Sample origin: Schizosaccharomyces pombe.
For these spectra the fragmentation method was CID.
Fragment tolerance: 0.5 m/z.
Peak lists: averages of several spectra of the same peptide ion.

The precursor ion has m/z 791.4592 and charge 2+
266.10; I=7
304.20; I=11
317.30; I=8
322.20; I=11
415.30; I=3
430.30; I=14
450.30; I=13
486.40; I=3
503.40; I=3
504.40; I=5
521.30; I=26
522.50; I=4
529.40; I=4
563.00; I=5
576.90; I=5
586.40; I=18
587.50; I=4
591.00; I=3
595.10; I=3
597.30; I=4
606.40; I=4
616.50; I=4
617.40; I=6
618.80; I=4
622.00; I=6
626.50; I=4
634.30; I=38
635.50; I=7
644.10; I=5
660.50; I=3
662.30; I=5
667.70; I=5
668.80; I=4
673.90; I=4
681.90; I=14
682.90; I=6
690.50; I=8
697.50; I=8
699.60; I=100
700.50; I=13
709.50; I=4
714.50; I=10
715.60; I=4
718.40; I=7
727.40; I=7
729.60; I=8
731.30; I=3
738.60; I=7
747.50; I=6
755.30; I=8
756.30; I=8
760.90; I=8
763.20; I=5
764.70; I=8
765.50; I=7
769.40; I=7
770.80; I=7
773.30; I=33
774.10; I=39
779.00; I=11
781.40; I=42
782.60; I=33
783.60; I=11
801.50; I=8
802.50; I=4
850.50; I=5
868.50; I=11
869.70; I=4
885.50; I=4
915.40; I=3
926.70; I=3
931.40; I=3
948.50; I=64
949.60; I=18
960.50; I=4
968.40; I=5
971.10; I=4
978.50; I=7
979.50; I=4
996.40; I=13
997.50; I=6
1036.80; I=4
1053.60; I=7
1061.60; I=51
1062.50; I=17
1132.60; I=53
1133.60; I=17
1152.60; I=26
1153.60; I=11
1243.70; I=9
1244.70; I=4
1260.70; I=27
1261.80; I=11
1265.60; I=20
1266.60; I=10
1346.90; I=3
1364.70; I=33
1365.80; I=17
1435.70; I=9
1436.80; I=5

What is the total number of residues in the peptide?
It contains 15 residues.

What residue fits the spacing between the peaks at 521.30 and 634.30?
The step is 113.00; leucine or isoleucine (L/I) has residue mass 113.08 and matches it.

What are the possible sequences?
AIHQALFSQGVLVAK 99%

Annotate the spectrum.
304.20	b3-H2O
317.30	y3
322.20	b3
430.30	y4
450.30	b4
521.30	b5
529.40	y5
586.40	y6
587.50	y6 isotope
606.40	a6
617.40	b6-NH3
634.30	b6
690.50	y13-H2O^2
699.60	y13^2
714.50	y7
715.60	y7 isotope
781.40	b7
801.50	y8
802.50	y8 isotope
850.50	b8-H2O
868.50	b8
948.50	y9
949.60	y9 isotope
978.50	b9-H2O
996.40	b9
997.50	b9 isotope
1053.60	b10
1061.60	y10
1062.50	y10 isotope
1132.60	y11
1133.60	y11 isotope
1152.60	b11
1153.60	b11 isotope
1243.70	y12-NH3
1244.70	y12-NH3 isotope
1260.70	y12
1261.80	y12 isotope
1265.60	b12
1266.60	b12 isotope
1364.70	b13
1365.80	b13 isotope
1435.70	b14
1436.80	b14 isotope

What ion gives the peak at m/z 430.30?
Ion y4 is the peak at m/z 430.30: the last 4 residues (LVAK), charge 1+.

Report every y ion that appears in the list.
y3, y4, y5, y6, y7, y8, y9, y10, y11, y12 and y13.

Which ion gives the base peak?
Peak at m/z 699.60, assigned y13^2: the last 13 residues (HQALFSQGVLVAK), charge 2+.